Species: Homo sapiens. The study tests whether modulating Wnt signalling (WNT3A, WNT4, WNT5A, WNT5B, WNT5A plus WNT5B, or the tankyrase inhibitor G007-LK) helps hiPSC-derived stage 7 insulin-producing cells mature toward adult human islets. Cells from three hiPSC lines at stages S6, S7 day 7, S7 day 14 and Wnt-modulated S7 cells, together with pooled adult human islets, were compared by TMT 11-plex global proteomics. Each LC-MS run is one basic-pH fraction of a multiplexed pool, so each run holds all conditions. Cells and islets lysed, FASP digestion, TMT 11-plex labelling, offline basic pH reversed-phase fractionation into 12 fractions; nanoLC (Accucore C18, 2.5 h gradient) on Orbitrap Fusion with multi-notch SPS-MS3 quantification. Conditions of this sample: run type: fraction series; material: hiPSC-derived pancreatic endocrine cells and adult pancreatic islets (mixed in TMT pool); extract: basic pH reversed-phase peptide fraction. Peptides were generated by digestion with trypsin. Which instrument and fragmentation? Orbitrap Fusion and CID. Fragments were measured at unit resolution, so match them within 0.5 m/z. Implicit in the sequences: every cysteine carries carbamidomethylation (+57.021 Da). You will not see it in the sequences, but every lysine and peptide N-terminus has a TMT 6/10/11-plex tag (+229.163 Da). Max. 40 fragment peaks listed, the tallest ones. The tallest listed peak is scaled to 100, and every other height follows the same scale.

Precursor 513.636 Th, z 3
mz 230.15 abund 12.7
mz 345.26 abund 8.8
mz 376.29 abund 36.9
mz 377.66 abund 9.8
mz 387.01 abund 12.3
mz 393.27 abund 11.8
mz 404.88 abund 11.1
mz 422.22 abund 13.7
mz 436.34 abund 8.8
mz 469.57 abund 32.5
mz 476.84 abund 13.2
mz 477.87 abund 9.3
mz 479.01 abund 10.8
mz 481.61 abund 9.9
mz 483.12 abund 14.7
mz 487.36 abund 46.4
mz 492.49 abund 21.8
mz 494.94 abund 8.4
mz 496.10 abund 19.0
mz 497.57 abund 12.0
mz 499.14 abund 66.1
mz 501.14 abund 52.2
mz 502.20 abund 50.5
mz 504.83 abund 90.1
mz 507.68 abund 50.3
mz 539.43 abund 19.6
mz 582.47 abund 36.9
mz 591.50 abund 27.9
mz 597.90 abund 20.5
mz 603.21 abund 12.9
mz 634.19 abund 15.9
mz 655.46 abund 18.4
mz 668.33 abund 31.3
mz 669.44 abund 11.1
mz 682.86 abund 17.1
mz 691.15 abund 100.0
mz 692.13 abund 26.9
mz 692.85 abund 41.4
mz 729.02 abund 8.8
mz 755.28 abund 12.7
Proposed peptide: DRLGTVYEK (confidence 0.99)
PTMs: only the fixed ones
Share of listed intensity explained: 28%
Bond coverage: 5 of 8
Protein match: Heat shock 70 kDa protein 4L (HSPA4L, O95757)
Location: 633-641
Observed mass: 1537.886 Da
Residues whose order the peaks leave open: L3-T5, Y7-E8
Ions assigned:
m/z 345.26: b1
m/z 376.29: y1
m/z 377.66: b5-H2O++
m/z 387.01: b5++
m/z 436.34: b6++
m/z 483.12: b2-H2O
m/z 501.14: b2
m/z 507.68: parent-H2O+++
m/z 582.47: b8++
m/z 597.90: y8++
m/z 668.33: y3
m/z 669.44: y3 iso1